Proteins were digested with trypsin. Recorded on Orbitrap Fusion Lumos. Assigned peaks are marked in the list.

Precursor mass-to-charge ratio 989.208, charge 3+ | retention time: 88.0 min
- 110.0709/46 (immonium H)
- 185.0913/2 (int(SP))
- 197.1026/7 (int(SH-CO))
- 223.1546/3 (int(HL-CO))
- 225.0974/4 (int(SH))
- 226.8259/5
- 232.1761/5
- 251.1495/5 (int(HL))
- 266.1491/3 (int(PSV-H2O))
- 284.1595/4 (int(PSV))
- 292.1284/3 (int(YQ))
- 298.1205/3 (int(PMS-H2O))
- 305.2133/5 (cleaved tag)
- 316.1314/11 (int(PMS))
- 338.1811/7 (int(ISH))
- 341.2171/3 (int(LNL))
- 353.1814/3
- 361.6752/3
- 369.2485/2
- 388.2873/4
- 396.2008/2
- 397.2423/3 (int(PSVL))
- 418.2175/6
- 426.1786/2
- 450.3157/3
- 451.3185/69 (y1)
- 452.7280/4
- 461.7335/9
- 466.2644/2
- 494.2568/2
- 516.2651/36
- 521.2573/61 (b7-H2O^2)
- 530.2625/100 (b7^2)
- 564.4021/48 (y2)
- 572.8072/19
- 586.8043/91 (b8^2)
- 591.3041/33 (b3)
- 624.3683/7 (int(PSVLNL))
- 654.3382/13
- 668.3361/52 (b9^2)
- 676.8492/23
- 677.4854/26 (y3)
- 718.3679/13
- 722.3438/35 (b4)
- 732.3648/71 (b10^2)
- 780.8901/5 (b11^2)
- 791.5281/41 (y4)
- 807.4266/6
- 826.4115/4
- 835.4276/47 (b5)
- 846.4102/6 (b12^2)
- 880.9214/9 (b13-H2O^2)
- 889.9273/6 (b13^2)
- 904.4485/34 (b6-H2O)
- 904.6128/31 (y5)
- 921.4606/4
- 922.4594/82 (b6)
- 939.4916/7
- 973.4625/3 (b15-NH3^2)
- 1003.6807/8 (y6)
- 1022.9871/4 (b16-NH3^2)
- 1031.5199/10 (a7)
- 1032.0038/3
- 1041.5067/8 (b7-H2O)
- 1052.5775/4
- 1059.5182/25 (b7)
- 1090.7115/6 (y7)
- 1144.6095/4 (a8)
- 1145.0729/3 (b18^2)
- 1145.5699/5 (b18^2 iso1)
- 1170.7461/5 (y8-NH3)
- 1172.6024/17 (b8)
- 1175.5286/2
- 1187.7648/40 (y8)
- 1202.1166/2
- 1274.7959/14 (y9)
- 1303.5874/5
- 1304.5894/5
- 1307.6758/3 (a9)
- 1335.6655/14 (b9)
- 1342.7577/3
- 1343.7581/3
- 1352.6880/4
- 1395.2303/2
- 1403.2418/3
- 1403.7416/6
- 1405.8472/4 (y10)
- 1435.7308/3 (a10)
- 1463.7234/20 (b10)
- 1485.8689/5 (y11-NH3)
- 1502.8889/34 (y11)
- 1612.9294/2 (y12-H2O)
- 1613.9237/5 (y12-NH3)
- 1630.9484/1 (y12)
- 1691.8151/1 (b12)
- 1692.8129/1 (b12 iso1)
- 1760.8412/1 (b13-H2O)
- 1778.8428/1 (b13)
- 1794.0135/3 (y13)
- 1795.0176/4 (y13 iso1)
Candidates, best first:
1. [TMTpro]-GNDMISHLYQPMSPSVLNLIK[TMTpro] (99%)
Mods: a TMTpro tag on the N-terminus and a TMTpro tag on K21; Chemical formula: C120[13C]14H219N29[15N]4O37S2; Intensity explained: 85%; Neutral mass: 2964.602 Da; Residues whose order the peaks leave open: G1-D3